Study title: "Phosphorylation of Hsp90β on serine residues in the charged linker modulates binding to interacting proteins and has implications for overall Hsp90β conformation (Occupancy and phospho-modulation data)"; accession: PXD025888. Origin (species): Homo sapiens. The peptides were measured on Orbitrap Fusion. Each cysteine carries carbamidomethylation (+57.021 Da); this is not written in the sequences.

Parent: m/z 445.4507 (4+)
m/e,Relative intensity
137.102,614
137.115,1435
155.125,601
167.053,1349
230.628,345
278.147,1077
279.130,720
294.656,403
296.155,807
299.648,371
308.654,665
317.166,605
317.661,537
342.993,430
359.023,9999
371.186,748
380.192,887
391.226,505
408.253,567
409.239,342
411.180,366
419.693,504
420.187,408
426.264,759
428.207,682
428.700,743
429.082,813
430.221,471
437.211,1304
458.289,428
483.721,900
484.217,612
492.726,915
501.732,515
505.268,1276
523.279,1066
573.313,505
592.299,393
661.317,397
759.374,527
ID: ER(+10)LNS(ph)SENGEDR(+10)HK(+8)
How sure: 50%
Also possible: ER(+10)LNSS(ph)ENGEDR(+10)HK(+8) [45%]
Localization is not certain.
Source protein: Arginine/serine-rich coiled-coil protein 2 (RSRC2, Q7L4I2)
Interpreted peaks, taking the likeliest candidate: 137.115 is y1-H2O, 155.125 is y1, 278.147 is b2-H2O, 279.130 is b2-NH3, 296.155 is b2, 371.186 is y6-H2O²⁺, 380.192 is y6²⁺, 391.226 is b3-H2O, 409.239 is b3, 411.180 is EDR(+10) internal, 428.207 is y7-H2O²⁺, 428.700 is y7-NH3²⁺, 437.211 is y7²⁺, 458.289 is y3, 492.726 is y8-H2O²⁺, 501.732 is y8²⁺, 505.268 is b4-H2O, 523.279 is b4, 573.313 is y4, 592.299 is b5-H3PO4, 759.374 is y6